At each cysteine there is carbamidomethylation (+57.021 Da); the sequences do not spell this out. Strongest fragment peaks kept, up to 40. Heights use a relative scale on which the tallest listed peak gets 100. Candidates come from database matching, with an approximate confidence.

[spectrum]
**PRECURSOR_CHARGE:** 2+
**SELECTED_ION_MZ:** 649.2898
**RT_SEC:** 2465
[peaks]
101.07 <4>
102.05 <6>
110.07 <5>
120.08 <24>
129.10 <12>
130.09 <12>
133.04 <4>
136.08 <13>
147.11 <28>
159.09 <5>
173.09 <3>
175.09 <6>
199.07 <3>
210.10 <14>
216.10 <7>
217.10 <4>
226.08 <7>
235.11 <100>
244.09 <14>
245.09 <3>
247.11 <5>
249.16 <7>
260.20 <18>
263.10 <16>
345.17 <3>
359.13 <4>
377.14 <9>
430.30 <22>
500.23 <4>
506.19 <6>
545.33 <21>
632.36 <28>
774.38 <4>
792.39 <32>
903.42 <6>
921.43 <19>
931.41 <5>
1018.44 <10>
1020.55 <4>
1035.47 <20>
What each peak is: 102.05 -> imm. E | 120.08 -> imm. F | 129.10 -> y(1)-H2O | 130.09 -> y(1)-NH3 | 133.04 -> imm. C(cam) | 147.11 -> y(1) | 216.10 -> int. NE-CO | 226.08 -> int. NE-H2O | 235.11 -> a(2) | 244.09 -> int. NE | 245.09 -> b(2)-H2O | 260.20 -> y(2) | 263.10 -> b(2) | 359.13 -> b(3)-H2O | 377.14 -> b(3) | 430.30 -> y(4) | 506.19 -> b(4) | 545.33 -> y(5) | 632.36 -> y(6) | 774.38 -> y(7)-H2O | 792.39 -> y(7) | 903.42 -> y(8)-H2O | 921.43 -> y(8) | 1018.44 -> y(9)-NH3 | 1035.47 -> y(9)
Match: DFNECSN(deam)GILK
Certainty: high
Chemical formula: C54H84N14O21S | Monoisotopic mass: 1296.5656 Da | Explained intensity: 83% | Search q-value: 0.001 | Neutral mass: 1296.565 Da | Stretches of unproven order: D1-F2, G8-I9

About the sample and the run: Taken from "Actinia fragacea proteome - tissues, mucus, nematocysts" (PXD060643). Species sampled: Actinia fragacea. Proteolysis was carried out with trypsin. Acquired on Q Exactive HF.